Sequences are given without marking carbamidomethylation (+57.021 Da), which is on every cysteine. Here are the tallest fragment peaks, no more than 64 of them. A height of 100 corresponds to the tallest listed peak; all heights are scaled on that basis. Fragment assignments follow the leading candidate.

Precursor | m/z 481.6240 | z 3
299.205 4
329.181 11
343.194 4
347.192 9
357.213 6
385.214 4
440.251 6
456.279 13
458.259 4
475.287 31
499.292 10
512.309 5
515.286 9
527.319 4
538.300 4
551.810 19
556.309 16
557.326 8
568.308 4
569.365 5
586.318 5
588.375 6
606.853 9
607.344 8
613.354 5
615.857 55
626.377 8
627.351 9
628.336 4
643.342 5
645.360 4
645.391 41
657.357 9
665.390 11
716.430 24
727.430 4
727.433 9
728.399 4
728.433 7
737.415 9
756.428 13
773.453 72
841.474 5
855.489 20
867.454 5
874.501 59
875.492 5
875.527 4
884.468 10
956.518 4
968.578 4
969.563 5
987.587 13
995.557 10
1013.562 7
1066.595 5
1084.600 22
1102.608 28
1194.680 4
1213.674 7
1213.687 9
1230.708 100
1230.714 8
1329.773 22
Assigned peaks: 347.19 is y3 | 475.29 is y4 | 588.38 is y5 | 645.39 is y6 | 716.43 is y7 | 773.45 is y8 | 874.50 is y9 | 987.59 is y10 | 1102.61 is y11 | 551.81 is y11(2+) | 1230.71 is y12 | 615.86 is y12(2+) | 1329.77 is y13 | 665.39 is y13(2+) | 456.28 is b4 | 569.37 is b5 | 727.43 is b7 | 855.49 is b9 | 968.58 is b10 | 613.35 is b12(2+) | 329.18 is y3-18 | 458.26 is y4-17 | 756.43 is y8-17 | 969.56 is y10-18 | 1084.60 is y11-18 | 1213.67 is y12-17 | 606.85 is y12-18(2+) | 607.34 is y12-17(2+) | 343.19 is VKD internal | 357.21 is KDL internal | 728.43 is b7 isotope
Proposed sequence: LVKDLTGAGLKEAK, probability 0.99
Mods: none
Error: -0.2 ppm
Backbone bonds with an ion: 12 of 13
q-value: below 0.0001
From protein: Large ribosomal subunit protein bL12 (rplL, A0A3M7L5P5)
Residues: 73-86
Precursor neutral mass: 1441.850 Da
Order not shown by the fragments: A13-K14

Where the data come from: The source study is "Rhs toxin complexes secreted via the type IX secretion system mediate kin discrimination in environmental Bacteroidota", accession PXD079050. organism=Chryseobacterium nematophagum. Conditions of this sample: material: culture supernatant (secreted proteins); time: overnight culture; extract: TCA precipitation. Protease: trypsin. Tandem mass spectra were obtained on timsTOF HT.